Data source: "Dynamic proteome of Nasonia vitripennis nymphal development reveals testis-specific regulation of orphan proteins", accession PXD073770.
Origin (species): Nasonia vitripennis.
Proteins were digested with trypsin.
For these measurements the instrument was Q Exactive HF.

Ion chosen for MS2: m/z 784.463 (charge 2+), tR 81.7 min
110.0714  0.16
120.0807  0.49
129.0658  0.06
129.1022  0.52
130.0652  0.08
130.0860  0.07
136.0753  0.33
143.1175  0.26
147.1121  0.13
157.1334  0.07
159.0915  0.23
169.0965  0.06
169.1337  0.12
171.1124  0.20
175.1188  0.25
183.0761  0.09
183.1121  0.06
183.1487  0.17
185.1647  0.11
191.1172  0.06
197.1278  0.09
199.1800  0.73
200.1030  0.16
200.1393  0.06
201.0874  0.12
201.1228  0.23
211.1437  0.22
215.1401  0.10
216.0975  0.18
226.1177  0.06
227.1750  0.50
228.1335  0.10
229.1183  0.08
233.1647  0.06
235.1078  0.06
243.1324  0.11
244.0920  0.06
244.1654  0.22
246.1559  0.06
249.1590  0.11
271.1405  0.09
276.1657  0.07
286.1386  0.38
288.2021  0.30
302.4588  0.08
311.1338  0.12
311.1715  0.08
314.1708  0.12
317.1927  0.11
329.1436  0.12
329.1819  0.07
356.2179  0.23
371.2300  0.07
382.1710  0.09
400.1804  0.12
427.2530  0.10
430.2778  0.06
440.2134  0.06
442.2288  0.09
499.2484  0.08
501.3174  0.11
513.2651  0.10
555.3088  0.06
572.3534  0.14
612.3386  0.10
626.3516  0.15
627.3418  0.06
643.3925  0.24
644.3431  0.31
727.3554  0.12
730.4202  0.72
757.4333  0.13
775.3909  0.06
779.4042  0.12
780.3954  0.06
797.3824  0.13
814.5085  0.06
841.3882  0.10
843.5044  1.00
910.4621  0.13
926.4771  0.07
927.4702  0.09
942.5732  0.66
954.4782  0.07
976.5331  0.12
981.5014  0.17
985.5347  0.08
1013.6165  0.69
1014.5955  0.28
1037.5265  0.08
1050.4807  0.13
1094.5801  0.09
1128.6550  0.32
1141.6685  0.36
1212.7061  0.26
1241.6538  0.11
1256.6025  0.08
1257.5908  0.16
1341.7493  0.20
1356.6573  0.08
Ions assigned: y1+ +R 175.12, y2+ +A 246.16, y3+ +A 317.19, y4+ +L 430.28, y5+ +A 501.32, y6+ +A 572.35, y7+ +A 643.39, y8+ +S 730.42, y9+ +L 843.50, y10+ +V 942.57, y11+ +A 1013.62, y12+ +Q 1141.67, y13+ +A 1212.71, y14+ +E 1341.75, b2+ +LI 227.18, b3+ +E 356.22, b4+ +A 427.25, b5+ +Q 555.31, b6+ +A 626.35, a2+ 199.18, internal-AQA 271.14, internal-EAQ-H2O 311.13, internal-IEA 314.17, internal-EAQ 329.14, internal-AVLS 371.23, internal-EAQA 400.18, internal-IEAQ 442.23
Suggested sequence: LIEAQAVLSAAALAAR, 0.99
Elemental formula: C69H122N20O21
Share of listed intensity explained: 43%
Bond coverage: 14 of 15
Protein match: DAD domain-containing protein (A0A7M7M662)
Measured neutral mass: 1566.911 Da